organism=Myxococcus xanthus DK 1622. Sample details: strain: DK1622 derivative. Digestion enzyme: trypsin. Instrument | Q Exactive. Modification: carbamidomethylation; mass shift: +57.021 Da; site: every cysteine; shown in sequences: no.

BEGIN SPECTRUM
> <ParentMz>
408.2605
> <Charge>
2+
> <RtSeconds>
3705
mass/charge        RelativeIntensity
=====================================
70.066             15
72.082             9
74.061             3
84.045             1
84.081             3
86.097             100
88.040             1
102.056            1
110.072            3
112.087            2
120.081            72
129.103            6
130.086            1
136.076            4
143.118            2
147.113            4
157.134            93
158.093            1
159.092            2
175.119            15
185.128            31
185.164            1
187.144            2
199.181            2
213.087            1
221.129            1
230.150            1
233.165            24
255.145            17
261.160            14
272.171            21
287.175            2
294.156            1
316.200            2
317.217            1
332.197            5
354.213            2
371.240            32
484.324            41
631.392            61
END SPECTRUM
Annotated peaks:
175.119: y1 +R
272.171: y2 +P
371.240: y3 +V
484.324: y4 +L
631.392: y5 +F
316.200: y5++
185.128: b2 +AL
332.197: b3 +F
158.093: y1-NH3
255.145: y2-NH3
354.213: y3-NH3
157.134: a2
233.165: internal-LF-CO
261.160: internal-LF
70.066: immonium P
72.082: immonium V
86.097: immonium L/I
112.087: immonium R-NH3
120.081: immonium F
Rank 1: ALFLVPR
Probability: 99%
Close rivals: nothing close
Molecular formula: C40H66N10O8
Calculated mass: 814.5065 Da
Share of listed intensity explained: 92%
Cleavages seen: 5 of 6
Source protein: Non-ribosomal peptide synthetase (MXAN_4296, Q1D4F2)
Species: Myxococcus xanthus
Observed mass: 814.506 Da